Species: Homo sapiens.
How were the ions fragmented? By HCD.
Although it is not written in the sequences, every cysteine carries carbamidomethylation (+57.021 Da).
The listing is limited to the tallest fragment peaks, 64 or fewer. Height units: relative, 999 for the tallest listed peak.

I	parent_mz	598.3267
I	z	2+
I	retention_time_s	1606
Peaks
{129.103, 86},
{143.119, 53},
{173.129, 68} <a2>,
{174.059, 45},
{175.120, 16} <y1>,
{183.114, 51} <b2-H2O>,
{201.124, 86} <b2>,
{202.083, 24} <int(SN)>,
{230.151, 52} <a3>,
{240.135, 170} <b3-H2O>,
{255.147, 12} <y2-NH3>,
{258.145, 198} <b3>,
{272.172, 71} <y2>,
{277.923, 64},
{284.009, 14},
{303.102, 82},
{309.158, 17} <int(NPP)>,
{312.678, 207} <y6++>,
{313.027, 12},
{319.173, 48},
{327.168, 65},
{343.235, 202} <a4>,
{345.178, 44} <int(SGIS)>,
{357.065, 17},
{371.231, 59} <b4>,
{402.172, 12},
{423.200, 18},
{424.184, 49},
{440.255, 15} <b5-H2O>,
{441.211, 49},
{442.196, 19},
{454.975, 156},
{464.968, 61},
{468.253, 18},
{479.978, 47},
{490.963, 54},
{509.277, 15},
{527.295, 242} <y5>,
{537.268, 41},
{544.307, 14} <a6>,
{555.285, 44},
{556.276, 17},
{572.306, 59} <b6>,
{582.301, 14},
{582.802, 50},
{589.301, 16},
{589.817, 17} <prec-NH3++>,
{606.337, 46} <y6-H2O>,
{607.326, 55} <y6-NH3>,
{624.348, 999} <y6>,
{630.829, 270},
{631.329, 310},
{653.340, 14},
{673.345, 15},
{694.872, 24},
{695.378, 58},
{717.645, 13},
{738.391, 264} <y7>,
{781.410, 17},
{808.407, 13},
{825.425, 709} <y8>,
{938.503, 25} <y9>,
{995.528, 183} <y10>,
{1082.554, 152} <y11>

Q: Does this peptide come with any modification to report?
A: No, nothing to report.

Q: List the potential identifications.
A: {"ISGISNPPGTPR": 0.99}